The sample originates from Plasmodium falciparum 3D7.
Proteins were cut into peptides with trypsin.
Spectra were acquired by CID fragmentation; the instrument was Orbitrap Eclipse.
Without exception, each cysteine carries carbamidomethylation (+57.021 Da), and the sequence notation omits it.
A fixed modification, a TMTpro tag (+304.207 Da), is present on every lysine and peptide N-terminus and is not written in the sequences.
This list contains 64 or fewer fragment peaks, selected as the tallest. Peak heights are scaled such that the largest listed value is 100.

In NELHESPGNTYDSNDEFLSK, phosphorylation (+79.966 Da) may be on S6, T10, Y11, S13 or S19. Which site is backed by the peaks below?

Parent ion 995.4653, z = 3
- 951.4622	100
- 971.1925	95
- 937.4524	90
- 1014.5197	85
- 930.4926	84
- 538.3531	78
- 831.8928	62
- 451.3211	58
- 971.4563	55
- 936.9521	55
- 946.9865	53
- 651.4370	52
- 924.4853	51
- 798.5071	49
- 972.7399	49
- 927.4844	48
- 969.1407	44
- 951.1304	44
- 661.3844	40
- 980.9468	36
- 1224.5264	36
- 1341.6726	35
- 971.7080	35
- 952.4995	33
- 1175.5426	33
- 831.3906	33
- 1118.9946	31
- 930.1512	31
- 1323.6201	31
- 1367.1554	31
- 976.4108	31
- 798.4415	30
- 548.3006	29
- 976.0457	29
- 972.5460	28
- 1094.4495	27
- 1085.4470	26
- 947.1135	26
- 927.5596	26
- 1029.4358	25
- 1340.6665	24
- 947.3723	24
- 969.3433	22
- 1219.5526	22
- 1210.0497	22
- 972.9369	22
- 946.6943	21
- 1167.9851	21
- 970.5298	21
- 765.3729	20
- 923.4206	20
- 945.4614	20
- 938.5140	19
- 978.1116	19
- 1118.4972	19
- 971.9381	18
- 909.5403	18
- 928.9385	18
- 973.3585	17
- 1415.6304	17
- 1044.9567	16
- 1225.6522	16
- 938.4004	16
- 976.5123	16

The site is S13, and the peptide is written NELHESPGNTYDS[Phospho]NDEFLSK. S13 fits b12(2+) at 831.3906 and y8 at 1323.6201; the alternative, Y11, fails to. It is S13, and not T10, that fits b12(2+) at 831.3906 and y8 at 1323.6201. The ions y2 at 538.3531, y3 at 651.4370 and y4 at 798.5071 fit S13 and not S19.

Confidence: 99%
Fragment ions: 451.3211 y1 | 538.3531 y2 | 548.3006 b2 | 651.4370 y3 | 661.3844 b3 | 798.4415 b4 | 798.5071 y4 | 831.3906 b12(2+) | 831.8928 b12(2+) M+1 | 909.5403 y5-18 | 927.4844 b5 | 936.9521 y14-98(2+) | 937.4524 y14-98(2+) M+1 | 1014.5197 b6 | 1029.4358 b15(2+) | 1044.9567 b16-98(2+) | 1118.4972 b17-98(2+) | 1118.9946 b17-98(2+) M+1 | 1210.0497 y18-18(2+) | 1323.6201 y8 | 1340.6665 y9-98 | 1341.6726 y9-98 M+1